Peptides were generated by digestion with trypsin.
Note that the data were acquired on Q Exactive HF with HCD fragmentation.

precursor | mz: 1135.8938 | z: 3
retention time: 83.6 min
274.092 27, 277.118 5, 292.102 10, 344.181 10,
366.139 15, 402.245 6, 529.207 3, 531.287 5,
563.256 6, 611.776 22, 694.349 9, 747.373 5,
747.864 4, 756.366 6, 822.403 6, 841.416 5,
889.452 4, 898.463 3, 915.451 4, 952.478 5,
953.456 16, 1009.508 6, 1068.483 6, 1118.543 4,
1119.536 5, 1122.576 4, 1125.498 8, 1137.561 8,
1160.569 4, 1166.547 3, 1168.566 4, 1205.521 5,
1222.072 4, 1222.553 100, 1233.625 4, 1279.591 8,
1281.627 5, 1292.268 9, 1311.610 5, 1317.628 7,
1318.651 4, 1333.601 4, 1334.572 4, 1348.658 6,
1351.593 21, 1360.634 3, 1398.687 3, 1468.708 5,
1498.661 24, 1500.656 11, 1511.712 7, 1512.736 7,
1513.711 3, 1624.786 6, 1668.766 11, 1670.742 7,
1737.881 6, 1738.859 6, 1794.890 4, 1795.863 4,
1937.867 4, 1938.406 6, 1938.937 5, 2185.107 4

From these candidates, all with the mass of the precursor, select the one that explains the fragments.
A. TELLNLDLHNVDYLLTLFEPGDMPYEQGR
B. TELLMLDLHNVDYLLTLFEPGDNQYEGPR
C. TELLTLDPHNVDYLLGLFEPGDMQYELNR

C

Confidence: high, 99%
Ion assignments: 277.12 = int. FE; 344.18 = b3; 402.25 = y3; 529.21 = int. PGDMQ; 531.29 = y4; 563.26 = y9 2+; 611.78 = y10 2+; 694.35 = y5; 747.37 = b13-H2O 2+; 747.86 = b13-NH3 2+; 756.37 = b13 2+; 822.40 = y6; 889.45 = b16-NH3 2+; 953.46 = y7; 1068.48 = y8; 1125.50 = y9; 1205.52 = y10-NH3; 1222.55 = y10; 1233.63 = b11; 1333.60 = y11-H2O; 1334.57 = y11-NH3; 1348.66 = b12; 1351.59 = y11; 1498.66 = y12; 1511.71 = b13; 1668.77 = y14; 1737.88 = b15